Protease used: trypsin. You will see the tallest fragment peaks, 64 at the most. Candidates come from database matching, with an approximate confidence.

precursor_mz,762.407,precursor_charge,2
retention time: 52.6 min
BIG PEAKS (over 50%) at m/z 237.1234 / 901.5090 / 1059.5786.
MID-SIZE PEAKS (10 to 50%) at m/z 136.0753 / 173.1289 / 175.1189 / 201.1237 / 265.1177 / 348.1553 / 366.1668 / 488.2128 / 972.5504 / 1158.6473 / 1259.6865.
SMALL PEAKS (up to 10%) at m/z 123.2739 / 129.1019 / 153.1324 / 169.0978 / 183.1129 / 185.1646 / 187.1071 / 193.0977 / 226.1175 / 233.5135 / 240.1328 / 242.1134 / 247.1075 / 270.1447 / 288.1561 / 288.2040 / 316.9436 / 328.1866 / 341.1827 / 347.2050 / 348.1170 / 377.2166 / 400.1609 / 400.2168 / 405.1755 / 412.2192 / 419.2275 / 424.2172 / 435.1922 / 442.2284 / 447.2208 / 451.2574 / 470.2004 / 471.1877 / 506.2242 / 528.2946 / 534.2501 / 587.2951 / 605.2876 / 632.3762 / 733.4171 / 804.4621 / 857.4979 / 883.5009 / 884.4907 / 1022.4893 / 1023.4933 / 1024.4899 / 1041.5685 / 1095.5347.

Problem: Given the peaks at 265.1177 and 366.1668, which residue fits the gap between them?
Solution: Delta = 101.0491; match: threonine (T) (residue mass 101.0477).

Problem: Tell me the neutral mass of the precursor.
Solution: Take the m/z, subtract 1.00728, multiply what remains by 2, and you get 1522.799 Da.

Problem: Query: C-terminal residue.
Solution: R, that is, arginine.

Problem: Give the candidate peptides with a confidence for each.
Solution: TYTVSAPATAAITTR
Chance of being right: 99%

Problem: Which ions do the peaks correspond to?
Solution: y9 (901.5090), a2 (237.1234), y11 (1059.5786), b3-H2O (348.1553), b2 (265.1177), y10 (972.5504), Y immonium (136.0753), y12 (1158.6473), b3 (366.1668), int(TV-CO) (173.1289), y1 (175.1189), y13 (1259.6865), int(TV) (201.1237), int(PAT) (270.1447), b2-H2O (247.1075), int(PATAA) (412.2192), y8 (804.4621), y6 (632.3762), int(APA) (240.1328), y9-NH3 (884.4907), b6-H2O (605.2876), y3 (377.2166), b4-H2O (447.2208), b5-H2O (534.2501), y9-H2O (883.5009), int(APAT) (341.1827), y9++ (451.2574), int(TVS) (288.1561), y7 (733.4171), y11-H2O (1041.5685), int(VS) (187.1071), int(TV-H2O) (183.1129), int(AP) (169.0978)

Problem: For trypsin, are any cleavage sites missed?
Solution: No missed sites.

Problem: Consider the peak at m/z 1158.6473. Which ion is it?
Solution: The ion y12 accounts for m/z 1158.6473: the last 12 residues (VSAPATAAITTR), charge 1+.